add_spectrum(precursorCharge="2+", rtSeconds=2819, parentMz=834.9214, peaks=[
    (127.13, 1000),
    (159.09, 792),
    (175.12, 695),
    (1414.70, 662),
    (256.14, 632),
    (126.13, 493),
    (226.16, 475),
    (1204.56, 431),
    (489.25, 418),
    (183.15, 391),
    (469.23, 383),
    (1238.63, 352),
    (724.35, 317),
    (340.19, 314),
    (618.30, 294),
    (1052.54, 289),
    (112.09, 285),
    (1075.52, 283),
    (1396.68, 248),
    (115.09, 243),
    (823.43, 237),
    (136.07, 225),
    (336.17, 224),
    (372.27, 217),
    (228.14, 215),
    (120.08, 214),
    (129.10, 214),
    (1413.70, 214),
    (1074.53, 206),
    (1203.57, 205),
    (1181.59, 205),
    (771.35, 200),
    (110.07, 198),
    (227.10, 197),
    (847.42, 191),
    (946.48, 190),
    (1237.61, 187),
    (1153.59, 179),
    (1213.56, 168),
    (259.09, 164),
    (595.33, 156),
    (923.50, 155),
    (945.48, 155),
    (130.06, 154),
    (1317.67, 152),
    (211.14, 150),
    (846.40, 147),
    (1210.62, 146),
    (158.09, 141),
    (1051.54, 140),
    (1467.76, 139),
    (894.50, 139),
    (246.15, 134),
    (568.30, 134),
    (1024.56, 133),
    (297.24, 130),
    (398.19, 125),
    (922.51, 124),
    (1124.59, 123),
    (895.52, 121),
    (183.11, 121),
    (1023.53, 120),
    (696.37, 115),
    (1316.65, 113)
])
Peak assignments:
- 175.12: y1 +R
- 246.15: y2 +A
- 489.25: y4 +GW
- 618.30: y5 +E
- 846.40: y7 +VE
- 945.48: y8 +V
- 1074.53: y9 +E
- 1203.57: y10 +E
- 1316.65: y11 +L
- 1413.70: y12 +P
- 256.14: b2 +(ac)-GR
- 595.33: b5 +PLE
- 724.35: b6 +E
- 823.43: b7 +V
- 922.51: b8 +V
- 1051.54: b9 +E
- 1237.61: b11 +EG
- 158.09: y1-NH3
- 1396.68: y12-NH3
- 336.17: b3-NH3
- 228.14: a2
- 696.37: a6
- 340.19: PLE internal
- 469.23: PLEE internal
- 568.30: PLEEV internal
- 112.09: immonium R-NH3
- 159.09: immonium W
Putative peptide: (ac)-GRPLEEVVEEGWAR (prob. 99%)
PTMs: acetylation on the N-terminus | Monoisotopic mass: 1667.8267 Da | Cleavages seen: 12 of 13 | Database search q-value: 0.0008 | From protein: Uracil-DNA glycosylase (ung, A0AA45L4C3) | Residues: 2-15 | Observed mass: 1667.828 Da | Order not shown by the fragments: G1-R2

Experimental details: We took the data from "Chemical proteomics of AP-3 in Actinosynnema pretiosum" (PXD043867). The sample is from Actinosynnema pretiosum. Experimental condition: strain: ATCC 31280; material: mycelium cell lysate; genotype: wild type; extract: photoaffinity probe pull-down, streptavidin enrichment; tmt mix: dead-YNE control probe (126) and QG-YNE AP-3 probe (127). Peptides were produced with trypsin as the protease. Instrument = Orbitrap Fusion Lumos; fragmentation = HCD.